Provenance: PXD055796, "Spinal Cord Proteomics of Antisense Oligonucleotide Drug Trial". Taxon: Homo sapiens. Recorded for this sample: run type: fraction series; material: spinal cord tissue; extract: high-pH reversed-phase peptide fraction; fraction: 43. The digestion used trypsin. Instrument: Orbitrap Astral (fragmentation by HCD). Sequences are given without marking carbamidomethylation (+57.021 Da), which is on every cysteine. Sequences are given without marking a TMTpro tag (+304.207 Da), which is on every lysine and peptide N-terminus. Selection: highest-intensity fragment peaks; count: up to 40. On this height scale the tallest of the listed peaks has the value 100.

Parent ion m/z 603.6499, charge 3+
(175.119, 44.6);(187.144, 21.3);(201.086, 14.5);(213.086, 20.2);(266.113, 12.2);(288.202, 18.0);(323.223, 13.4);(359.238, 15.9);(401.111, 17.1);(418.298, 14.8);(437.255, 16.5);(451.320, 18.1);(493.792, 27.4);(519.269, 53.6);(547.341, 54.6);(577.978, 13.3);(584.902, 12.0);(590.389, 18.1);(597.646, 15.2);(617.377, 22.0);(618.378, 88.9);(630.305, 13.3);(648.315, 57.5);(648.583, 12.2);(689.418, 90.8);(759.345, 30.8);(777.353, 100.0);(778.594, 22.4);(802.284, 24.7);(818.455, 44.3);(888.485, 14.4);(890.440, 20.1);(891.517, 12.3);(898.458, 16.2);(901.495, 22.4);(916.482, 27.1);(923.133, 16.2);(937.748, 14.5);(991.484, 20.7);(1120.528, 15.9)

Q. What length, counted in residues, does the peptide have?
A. Length: 13 residues.

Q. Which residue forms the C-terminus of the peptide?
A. That is arginine (R).

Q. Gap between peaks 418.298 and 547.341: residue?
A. The observed gap, 129.043, agrees with the residue mass of glutamate (E), 129.043.

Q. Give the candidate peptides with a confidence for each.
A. LEAAETLEECALR, 0.99

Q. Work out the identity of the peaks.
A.
- 175.119: y1
- 201.086: internal EA
- 288.202: y2
- 359.238: y3
- 418.298: b1
- 519.269: y4
- 547.341: b2
- 590.389: a3
- 597.646: parent-H2O+++
- 618.378: b3
- 630.305: y5-H2O
- 648.315: y5
- 689.418: b4
- 759.345: y6-H2O
- 777.353: y6
- 818.455: b5
- 890.440: y7
- 901.495: b6-H2O
- 991.484: y8
- 1120.528: y9

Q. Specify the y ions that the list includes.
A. y1, y2, y3, y4, y5, y6, y7, y8 and y9.